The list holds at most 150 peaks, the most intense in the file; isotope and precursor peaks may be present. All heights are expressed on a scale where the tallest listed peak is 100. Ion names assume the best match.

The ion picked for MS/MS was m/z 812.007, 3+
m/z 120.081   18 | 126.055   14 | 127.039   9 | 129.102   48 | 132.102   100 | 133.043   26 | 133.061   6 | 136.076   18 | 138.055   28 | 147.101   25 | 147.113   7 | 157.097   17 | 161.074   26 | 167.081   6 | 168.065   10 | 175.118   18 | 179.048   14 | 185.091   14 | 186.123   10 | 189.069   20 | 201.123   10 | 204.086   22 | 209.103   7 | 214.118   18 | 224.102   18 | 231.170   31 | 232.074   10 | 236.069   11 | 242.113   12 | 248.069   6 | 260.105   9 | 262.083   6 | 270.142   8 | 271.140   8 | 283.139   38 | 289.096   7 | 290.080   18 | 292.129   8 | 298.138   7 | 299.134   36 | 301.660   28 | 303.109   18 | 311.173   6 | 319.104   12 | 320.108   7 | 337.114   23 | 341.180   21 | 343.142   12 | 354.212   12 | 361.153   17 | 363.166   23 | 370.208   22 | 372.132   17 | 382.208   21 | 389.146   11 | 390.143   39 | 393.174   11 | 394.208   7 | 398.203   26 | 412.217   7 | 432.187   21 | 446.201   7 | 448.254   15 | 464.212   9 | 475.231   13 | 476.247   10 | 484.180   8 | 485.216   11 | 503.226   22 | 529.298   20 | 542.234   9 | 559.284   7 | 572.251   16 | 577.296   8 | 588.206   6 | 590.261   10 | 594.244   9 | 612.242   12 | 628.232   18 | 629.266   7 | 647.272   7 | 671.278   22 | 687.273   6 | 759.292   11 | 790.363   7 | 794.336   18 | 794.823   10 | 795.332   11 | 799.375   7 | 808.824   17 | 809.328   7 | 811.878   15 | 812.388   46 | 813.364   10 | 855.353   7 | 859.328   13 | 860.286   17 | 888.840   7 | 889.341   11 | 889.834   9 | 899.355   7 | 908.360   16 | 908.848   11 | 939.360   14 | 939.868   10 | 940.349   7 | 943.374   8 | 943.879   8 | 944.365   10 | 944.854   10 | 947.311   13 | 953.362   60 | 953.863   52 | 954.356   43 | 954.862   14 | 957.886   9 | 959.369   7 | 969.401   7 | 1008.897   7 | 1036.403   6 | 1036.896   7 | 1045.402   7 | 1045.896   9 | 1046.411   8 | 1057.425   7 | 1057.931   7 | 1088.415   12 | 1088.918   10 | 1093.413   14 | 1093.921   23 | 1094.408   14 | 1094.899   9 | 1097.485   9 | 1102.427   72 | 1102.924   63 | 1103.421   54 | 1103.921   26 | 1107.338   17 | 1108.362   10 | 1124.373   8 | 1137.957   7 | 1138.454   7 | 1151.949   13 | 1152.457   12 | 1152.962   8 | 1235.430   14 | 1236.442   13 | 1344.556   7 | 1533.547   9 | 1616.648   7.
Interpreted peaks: 132.10 [y1 +L]; 231.17 [y2 +V]; 529.30 [y6]; 189.07 [b2 +GM]; 860.29 [b7]; 947.31 [b8 +S]; 1107.34 [b9 +C[+57.0215]]; 1235.43 [b10 +K]; 759.29 [b13++ +PGQ]; 1616.65 [b14 +V]; 808.82 [b14++]; 888.84 [b15++ +C[+57.0215]]; 953.36 [b16++ +E]; 1045.40 [b18++ +PS]; 1102.43 [b20++ +GG]; 1151.95 [b21++ +V]; 944.37 [b16-H2O++]; 944.85 [b16-NH3++]; 1036.40 [b18-H2O++]; 1093.41 [b20-H2O++]; 1093.92 [b20-NH3++]; 161.07 [a2]; 214.12 [int(GGV)]; 224.10 [int(PSG-H2O)]; 242.11 [int(PSG)]; 283.14 [int(PGQ)]; 299.13 [int(PSGG)]; 382.21 [int(PGQV)]; 389.15 [int(VC[+57.0215]E)]; 398.20 [int(PSGGV)]; 671.28 [int(PGQVC[+57.0215]E)]; 133.04 [imm(C(cam))]; 809.33 [b14++ isotope]; 889.34 [b15++ isotope]; 953.86 [b16++ isotope]; 1036.90 [b18-H2O++ isotope]; 1045.90 [b18++ isotope]; 1102.92 [b20++ isotope]; 1103.42 [b20++ 2nd isotope]; 1103.92 [b20++ 3rd isotope]; 1152.46 [b21++ isotope]; 1152.96 [b21++ 2nd isotope]; 1236.44 [b10 isotope]
Proposed peptide: GMMC[+57.0215]QDHSC[+57.0215]KPGQVC[+57.0215]EPSGGVL
Match probability: 99%
PTMs: carbamidomethylation on C4, carbamidomethylation on C9 and carbamidomethylation on C15; Chemical formula: C96H156N30O34S5; Share of listed intensity explained: 42%; Bond coverage: 12 of 21; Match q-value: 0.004; Peptide ends: one end was not made by the enzyme

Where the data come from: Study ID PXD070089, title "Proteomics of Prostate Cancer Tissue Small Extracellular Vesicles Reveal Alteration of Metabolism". The sample analysed here came from Mus musculus. The protease here was trypsin. Precursors were fragmented using HCD; instrument: Q Exactive HF.